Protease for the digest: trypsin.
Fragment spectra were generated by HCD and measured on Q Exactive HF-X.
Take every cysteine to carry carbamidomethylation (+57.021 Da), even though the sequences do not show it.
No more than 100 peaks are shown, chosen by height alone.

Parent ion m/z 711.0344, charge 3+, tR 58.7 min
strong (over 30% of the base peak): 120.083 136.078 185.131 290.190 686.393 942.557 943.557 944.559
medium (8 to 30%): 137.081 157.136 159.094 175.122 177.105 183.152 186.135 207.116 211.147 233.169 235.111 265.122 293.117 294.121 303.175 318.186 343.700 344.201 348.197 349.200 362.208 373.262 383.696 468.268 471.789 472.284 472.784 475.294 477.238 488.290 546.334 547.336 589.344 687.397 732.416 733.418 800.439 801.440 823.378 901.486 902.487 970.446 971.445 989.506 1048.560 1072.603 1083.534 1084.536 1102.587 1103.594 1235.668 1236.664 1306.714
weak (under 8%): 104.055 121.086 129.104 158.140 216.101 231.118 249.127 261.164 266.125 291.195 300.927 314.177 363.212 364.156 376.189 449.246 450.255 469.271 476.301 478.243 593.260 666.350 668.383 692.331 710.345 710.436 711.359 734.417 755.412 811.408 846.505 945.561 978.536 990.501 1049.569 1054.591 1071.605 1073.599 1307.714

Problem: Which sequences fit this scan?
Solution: YADDKVMFLFTNPTDVVR
How sure: very high, 99%
Other candidates: none found

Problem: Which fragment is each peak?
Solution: Imm-M 104.055; Imm-F 120.083; Imm-F 13C 121.086; Imm-Y 136.078; Imm-Y 13C 137.081; y1 175.122; a2 207.116; int. TN 216.101; int. VM 231.118; int. FL-28 233.169; b2 235.111; int. FT 249.127; int. FL 261.164; int. DVV 314.177; y6^2+ 343.700; y6^2+ 13C 344.201; y3 373.262; y4 488.290; y5 589.344; b5 593.260; y6-18 668.383; y6 686.393; y6 13C 687.397; b6 692.331; y7 800.439; y7 13C 801.440; b7 823.378; y8 901.486; y8 13C 902.487; b8 970.446; b8 13C 971.445; y9 1048.560; y9 13C 1049.569; b9 1083.534; b9 13C 1084.536

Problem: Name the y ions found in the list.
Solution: y1, y3, y4, y5, y6, y7, y8 and y9.

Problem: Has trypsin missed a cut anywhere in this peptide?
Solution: 1 (after K5).

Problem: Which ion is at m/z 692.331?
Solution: Ion: b6. m/z: 692.331. Corresponds to the first 6 residues (YADDKV), charge 1+.

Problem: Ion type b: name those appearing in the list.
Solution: b2, b5, b6, b7, b8 and b9.